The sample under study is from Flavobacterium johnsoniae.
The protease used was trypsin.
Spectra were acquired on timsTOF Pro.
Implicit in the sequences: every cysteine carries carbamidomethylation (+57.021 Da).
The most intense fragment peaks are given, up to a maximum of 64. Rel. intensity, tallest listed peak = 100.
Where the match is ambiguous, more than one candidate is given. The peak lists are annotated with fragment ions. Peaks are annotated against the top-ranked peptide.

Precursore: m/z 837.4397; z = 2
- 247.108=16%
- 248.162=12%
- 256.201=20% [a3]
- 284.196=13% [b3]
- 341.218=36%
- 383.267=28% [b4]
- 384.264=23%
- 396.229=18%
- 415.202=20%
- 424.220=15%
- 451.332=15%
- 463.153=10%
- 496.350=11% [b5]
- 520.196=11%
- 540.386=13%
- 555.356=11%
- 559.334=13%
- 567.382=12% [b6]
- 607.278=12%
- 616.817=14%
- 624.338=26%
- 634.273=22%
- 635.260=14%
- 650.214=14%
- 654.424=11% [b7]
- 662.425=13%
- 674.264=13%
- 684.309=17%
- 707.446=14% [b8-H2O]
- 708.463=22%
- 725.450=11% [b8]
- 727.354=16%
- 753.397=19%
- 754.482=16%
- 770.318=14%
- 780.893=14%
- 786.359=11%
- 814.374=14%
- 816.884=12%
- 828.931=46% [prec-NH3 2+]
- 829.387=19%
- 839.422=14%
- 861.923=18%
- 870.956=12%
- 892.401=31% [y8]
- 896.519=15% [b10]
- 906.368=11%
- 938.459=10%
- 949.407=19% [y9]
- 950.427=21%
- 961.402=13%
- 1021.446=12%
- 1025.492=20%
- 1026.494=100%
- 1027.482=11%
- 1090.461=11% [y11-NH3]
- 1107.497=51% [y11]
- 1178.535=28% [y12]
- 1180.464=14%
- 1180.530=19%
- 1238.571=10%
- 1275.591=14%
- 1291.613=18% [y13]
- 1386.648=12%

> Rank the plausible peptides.
GILVLASAGNEGNTTEK (0.99)

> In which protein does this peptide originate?
Por secretion system C-terminal sorting domain-containing protein (SAMN05444388_105136, A0A1M5NVC3), residues 316 to 332.